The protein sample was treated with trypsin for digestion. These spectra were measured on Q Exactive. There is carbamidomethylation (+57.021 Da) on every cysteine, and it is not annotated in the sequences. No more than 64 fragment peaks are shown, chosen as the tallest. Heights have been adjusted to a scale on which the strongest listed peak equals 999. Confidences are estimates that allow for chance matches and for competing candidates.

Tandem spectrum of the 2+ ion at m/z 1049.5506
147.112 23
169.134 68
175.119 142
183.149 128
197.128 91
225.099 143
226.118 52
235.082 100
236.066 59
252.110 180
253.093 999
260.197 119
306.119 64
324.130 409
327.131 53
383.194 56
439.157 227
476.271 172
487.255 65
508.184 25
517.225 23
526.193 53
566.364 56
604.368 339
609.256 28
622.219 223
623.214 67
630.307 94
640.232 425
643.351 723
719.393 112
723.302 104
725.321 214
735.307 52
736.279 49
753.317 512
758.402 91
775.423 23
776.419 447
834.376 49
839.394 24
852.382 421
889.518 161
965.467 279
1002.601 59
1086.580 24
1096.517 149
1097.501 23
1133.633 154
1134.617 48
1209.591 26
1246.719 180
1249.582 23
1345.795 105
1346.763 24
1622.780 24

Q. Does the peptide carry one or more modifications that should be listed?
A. The answer is yes: deamidation on N14.

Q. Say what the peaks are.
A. 147.112 y1 +K, 260.197 y2 +L, 476.271 y4 +TD, 604.368 y5 +K, 719.393 y6 +N(deam), 776.419 y7 +G, 1002.601 y9 +LI, 1133.633 y10 +M, 1246.719 y11 +I, 1345.795 y12 +V, 253.093 b2 +DH, 324.130 b3 +A, 439.157 b4 +D, 526.193 b5 +S, 640.232 b6 +N, 753.317 b7 +I, 852.382 b8 +V, 965.467 b9 +I, 1096.517 b10 +M, 1209.591 b11 +L, 758.402 y7-H2O, 235.082 b2-H2O, 306.119 b3-H2O, 508.184 b5-H2O, 622.219 b6-H2O, 623.214 b6-NH3, 735.307 b7-H2O, 736.279 b7-NH3, 834.376 b8-H2O, 225.099 a2, 725.321 a7

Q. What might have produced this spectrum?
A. DHADSNIVIMLIGN(deam)KTDLK - 98%

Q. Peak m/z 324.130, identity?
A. That peak, m/z 324.130, is b3: the first 3 residues (DHA), charge 1+.

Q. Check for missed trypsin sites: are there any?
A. Missed sites: 1, after K15.

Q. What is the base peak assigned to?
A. The signal at m/z 253.093 corresponds to b2, namely the first 2 residues (DH), charge 1+.

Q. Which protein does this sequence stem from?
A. Ras-related protein RABA2a (RABA2A, O04486), residues 112 to 130 (other genes whose proteins hold it: 1).